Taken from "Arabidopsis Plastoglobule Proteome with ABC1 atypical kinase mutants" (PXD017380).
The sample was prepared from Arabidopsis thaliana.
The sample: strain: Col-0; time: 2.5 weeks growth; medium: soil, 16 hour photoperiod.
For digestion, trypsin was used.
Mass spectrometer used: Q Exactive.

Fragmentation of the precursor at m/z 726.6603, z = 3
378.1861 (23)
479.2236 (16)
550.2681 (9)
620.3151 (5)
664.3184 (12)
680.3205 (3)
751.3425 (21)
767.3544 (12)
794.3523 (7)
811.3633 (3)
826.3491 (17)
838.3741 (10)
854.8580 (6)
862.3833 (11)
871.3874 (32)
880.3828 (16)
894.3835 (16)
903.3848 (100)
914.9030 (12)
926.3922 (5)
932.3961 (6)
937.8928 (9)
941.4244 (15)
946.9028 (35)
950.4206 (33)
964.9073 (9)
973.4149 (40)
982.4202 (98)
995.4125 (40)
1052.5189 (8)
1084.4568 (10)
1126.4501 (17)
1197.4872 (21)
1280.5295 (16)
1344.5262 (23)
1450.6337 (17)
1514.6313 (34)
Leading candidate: TIASPGHGIM[Oxidation]AMDESNATC[Propionamide]GK, medium
What each peak is:
479.2236 y4
550.2681 y5
751.3425 y7
880.3828 y8
995.4125 y9
1126.4501 y10
1197.4872 y11
1344.5262 y12
826.3491 y15^2+
854.8580 y16^2+
903.3848 y17^2+
946.9028 y18^2+
982.4202 y19^2+
1052.5189 b11
1280.5295 y12-CH4SO
1450.6337 y14-CH4SO
794.3523 y15-CH4SO^2+
871.3874 y17-CH4SO^2+
894.3835 y17-H2O^2+
914.9030 y18-CH4SO^2+
937.8928 y18-H2O^2+
950.4206 y19-CH4SO^2+
973.4149 y19-H2O^2+